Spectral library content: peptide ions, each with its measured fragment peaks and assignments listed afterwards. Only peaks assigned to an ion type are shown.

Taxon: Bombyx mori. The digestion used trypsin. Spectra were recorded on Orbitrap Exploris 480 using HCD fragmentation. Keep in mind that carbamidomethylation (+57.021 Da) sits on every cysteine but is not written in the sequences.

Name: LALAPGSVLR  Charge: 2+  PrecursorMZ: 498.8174
m/z:112.0878 | relInt:9.0 | ion:immonium R-17;
m/z:157.1347 | relInt:22.6 | ion:a2;
m/z:158.0936 | relInt:15.0 | ion:y1-17;
m/z:175.1202 | relInt:100.0 | ion:y1;
m/z:185.1297 | relInt:41.1 | ion:b2;
m/z:271.1784 | relInt:24.0 | ion:y2-17;
m/z:288.2052 | relInt:15.6 | ion:y2;
m/z:298.2169 | relInt:16.6 | ion:b3;
m/z:314.6947 | relInt:18.6 | ion:y6^2+;
m/z:457.2793 | relInt:4.8 | ion:y4-17;
m/z:531.3303 | relInt:7.7 | ion:y5;
m/z:628.3820 | relInt:67.8 | ion:y6;
m/z:699.4256 | relInt:23.2 | ion:y7;
m/z:812.5038 | relInt:16.0 | ion:y8;
m/z:883.5424 | relInt:6.0 | ion:y9
ID confidence: 99%

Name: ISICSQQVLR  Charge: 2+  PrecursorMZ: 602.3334
m/z:133.0440 | relInt:14.3 | ion:immonium C(cam);
m/z:173.1297 | relInt:49.8 | ion:a2;
m/z:175.1201 | relInt:40.9 | ion:y1;
m/z:183.1137 | relInt:10.7 | ion:b2-18;
m/z:201.1247 | relInt:44.1 | ion:b2;
m/z:288.2054 | relInt:12.7 | ion:y2;
m/z:296.1986 | relInt:9.7 | ion:b3-18;
m/z:643.3980 | relInt:11.6 | ion:y5;
m/z:730.4266 | relInt:61.7 | ion:y6;
m/z:890.4571 | relInt:100.0 | ion:y7;
m/z:1003.5411 | relInt:28.6 | ion:y8;
m/z:1090.5745 | relInt:40.0 | ion:y9
ID confidence: 99%